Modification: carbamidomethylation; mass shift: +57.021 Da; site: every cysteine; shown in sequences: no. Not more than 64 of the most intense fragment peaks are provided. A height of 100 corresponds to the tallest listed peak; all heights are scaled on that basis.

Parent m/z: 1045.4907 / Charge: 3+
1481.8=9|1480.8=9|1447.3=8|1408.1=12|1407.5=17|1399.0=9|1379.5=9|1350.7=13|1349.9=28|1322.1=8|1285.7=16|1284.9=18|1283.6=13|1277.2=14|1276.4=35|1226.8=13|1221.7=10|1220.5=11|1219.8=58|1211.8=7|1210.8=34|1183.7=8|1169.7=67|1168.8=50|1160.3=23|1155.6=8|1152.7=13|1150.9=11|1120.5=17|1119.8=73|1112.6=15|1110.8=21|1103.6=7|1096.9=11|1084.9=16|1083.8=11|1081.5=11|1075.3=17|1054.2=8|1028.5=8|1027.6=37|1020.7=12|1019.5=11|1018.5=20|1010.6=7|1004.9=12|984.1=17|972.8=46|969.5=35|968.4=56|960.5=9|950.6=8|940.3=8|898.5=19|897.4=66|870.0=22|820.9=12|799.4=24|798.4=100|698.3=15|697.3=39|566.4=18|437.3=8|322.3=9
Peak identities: 322.3 [y2]; 437.3 [y3]; 566.4 [y4]; 697.3 [y5]; 698.3 [y5 iso1]; 798.4 [y6]; 799.4 [y6 iso1]; 870.0 [b15^2+]; 897.4 [y7]; 898.5 [y7 iso1]; 950.6 [y8-18]; 968.4 [y8]; 969.5 [y8 iso1]; 984.1 [b17^2+]; 1018.5 [b18-18^2+]; 1027.6 [b18^2+]; 1081.5 [y9]; 1110.8 [b20-18^2+]; 1119.8 [b20^2+]; 1160.3 [b21-18^2+]; 1168.8 [b21^2+]; 1210.8 [b22-18^2+]; 1219.8 [b22^2+]; 1276.4 [b23-18^2+]; 1283.6 [y11]; 1349.9 [b24^2+]; 1407.5 [b25^2+]; 1480.8 [b26^2+]
Top candidate: MDLIDLEDEHIDAEVLDSLAVTMEDFR - very high, 99%
Modified residues: none
Theoretical neutral mass: 3133.4471 Da
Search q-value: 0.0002
Precursor neutral mass: 3133.450 Da

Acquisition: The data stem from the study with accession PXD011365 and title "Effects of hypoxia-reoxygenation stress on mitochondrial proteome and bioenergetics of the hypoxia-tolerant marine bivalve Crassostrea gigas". Organism: Magallana gigas. Digestion of the proteins employed trypsin. Fragment masses are of low resolution, good to about 0.5 m/z.